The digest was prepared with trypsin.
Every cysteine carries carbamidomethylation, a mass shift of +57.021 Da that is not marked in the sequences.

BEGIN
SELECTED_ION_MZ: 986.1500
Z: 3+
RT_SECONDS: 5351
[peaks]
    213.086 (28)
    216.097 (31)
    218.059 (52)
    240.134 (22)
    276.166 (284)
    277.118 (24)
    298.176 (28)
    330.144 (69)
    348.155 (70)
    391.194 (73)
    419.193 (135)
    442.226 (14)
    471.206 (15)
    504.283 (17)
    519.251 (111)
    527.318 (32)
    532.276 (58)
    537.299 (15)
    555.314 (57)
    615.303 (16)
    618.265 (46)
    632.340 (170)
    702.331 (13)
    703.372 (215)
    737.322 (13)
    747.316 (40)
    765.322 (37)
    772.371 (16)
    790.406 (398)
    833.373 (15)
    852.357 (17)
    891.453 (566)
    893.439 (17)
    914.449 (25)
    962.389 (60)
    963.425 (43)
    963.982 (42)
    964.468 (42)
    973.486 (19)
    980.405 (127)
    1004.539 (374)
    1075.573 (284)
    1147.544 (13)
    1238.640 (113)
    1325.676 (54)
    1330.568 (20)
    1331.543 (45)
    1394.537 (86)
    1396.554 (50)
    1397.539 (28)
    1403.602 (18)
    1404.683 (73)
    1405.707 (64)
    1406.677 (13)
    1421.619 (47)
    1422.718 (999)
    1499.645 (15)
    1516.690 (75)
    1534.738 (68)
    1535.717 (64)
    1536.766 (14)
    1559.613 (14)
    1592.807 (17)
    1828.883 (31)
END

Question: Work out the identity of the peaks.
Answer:
| m/z | ion |
|---|---|
| 276.166 | y2 |
| 391.194 | y3 |
| 519.251 | y4 |
| 632.340 | y5 |
| 703.372 | y6 |
| 790.406 | y7 |
| 891.453 | y8 |
| 1004.539 | y9 |
| 1075.573 | y10 |
| 1238.640 | y11 |
| 1325.676 | y12 |
| 1422.718 | y13 |
| 1592.807 | y15 |
| 218.059 | b2 |
| 765.322 | b7 |
| 852.357 | b8 |
| 980.405 | b9 |
| 1421.619 | b14 |
| 1534.738 | b15 |
| 615.303 | y5-NH3 |
| 1405.707 | y13-NH3 |
| 471.206 | b5-H2O |
| 618.265 | b6-H2O |
| 747.316 | b7-H2O |
| 962.389 | b9-H2O |
| 1516.690 | b15-H2O |
| 216.097 | int(SQ) |
| 277.118 | int(FE) |
| 298.176 | int(PLS) |
| 330.144 | int(PSY-H2O) |
| 348.155 | int(PSY) |
| 419.193 | int(PSYA) |
| 442.226 | int(PLSSG) |
| 532.276 | int(PSYAL) |
| 555.314 | int(PLSSGL) |

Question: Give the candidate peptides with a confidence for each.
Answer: GCIGTFESQPLSSGLPSYALTSALQDTR
Assignment confidence: near certain, 99%